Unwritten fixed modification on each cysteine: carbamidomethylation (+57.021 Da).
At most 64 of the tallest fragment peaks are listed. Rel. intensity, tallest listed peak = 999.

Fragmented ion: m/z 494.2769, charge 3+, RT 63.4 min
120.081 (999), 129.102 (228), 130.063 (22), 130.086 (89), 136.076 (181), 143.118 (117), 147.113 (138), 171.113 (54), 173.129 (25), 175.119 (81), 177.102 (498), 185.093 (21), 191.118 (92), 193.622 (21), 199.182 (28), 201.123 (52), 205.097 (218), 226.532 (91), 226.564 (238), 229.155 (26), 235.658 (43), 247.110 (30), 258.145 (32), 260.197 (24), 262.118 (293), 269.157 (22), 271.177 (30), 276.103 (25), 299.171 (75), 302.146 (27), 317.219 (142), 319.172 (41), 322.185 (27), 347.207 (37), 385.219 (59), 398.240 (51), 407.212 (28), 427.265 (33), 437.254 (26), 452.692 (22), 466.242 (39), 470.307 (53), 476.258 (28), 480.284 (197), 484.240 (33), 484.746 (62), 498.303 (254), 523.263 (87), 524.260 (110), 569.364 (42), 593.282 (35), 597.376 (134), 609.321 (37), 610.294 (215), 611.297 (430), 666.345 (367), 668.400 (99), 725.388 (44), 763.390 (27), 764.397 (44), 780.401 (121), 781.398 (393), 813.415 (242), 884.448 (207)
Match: AKGGALVAFGEYGLK (confidence 0.99)
PTMs: none
Precursor error: +0.2 ppm
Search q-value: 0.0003
Source protein: Large ribosomal subunit protein uL16 (rplP, A0ABX5QRI1)
Location: 21-35
Order not shown by the fragments: A1-A5
Ions assigned:
120.081 999 b3-H2O++
129.102 228 y1-H2O
130.063 22 unassigned
130.086 89 y1-NH3
136.076 181 immonium Y
143.118 117 int VA-CO
147.113 138 y1
171.113 54 int VA
173.129 25 unassigned
175.119 81 unassigned
177.102 498 int FG-CO
185.093 21 unassigned
191.118 92 unassigned
193.622 21 unassigned
199.182 28 unassigned
201.123 52 unassigned
205.097 218 int FG
226.532 91 unassigned
226.564 238 unassigned
229.155 26 unassigned
235.658 43 unassigned
247.110 30 unassigned
258.145 32 unassigned
260.197 24 y2
262.118 293 unassigned
269.157 22 unassigned
271.177 30 unassigned
276.103 25 unassigned
299.171 75 int GGAL
302.146 27 unassigned
317.219 142 y3
319.172 41 unassigned
322.185 27 unassigned
347.207 37 unassigned
385.219 59 b5
398.240 51 unassigned
407.212 28 y7++
427.265 33 unassigned
437.254 26 unassigned
452.692 22 unassigned
466.242 39 unassigned
470.307 53 a6
476.258 28 unassigned
480.284 197 y4
484.240 33 unassigned
484.746 62 unassigned
498.303 254 b6
523.263 87 unassigned
524.260 110 unassigned
569.364 42 unassigned
593.282 35 unassigned
597.376 134 b7
609.321 37 y5
610.294 215 unassigned
611.297 430 unassigned
666.345 367 y6
668.400 99 unassigned
725.388 44 unassigned
763.390 27 unassigned
764.397 44 unassigned
780.401 121 unassigned
781.398 393 unassigned
813.415 242 y7
884.448 207 y8

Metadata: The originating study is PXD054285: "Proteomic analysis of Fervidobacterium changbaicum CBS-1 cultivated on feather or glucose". The sample was taken from Fervidobacterium changbaicum. Sample conditions: strain: CBS-1; genome: CP026721. The proteins had been digested by trypsin. What were the spectra measured on? Orbitrap Exploris 480.